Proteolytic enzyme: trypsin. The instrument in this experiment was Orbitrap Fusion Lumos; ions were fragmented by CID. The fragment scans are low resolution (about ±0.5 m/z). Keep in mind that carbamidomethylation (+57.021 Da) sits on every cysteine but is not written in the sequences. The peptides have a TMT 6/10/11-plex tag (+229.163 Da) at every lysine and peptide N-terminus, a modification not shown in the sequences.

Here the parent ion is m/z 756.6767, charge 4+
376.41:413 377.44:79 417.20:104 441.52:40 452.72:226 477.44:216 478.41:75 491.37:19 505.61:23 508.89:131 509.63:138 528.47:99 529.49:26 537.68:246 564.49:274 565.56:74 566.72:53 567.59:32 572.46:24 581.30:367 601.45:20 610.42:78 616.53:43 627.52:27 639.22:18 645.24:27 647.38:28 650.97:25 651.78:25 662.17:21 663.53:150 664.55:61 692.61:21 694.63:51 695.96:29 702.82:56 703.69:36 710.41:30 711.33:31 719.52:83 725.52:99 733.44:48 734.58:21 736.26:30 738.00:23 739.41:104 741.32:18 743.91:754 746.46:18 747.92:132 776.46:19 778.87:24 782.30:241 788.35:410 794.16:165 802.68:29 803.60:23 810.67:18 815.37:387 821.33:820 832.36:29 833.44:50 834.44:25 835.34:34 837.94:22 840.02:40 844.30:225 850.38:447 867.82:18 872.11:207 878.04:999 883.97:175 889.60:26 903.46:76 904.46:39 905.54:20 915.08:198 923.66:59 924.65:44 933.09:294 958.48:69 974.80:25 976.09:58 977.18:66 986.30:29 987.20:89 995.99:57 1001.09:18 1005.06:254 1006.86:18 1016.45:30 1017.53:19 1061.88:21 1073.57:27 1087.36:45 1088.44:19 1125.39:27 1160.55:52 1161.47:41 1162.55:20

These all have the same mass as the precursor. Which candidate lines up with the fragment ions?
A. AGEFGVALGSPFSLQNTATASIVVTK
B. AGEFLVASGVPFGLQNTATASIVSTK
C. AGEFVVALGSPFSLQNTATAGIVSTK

Result: C, AGEFVVALGSPFSLQNTATAGIVSTK.

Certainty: 99%
Annotated peaks: y1 = 376.41 | y1+i = 377.44 | y2 = 477.44 | y2+i = 478.41 | b8(2+) = 508.89 | b9(2+) = 537.68 | y3 = 564.49 | y3+i = 565.56 | y4 = 663.53 | y4+i = 664.55 | b5 = 733.44 | b5+i = 734.58 | b14-18(2+) = 794.16 | y15(2+) = 883.97 | b16-18(2+) = 915.08 | b9 = 1073.57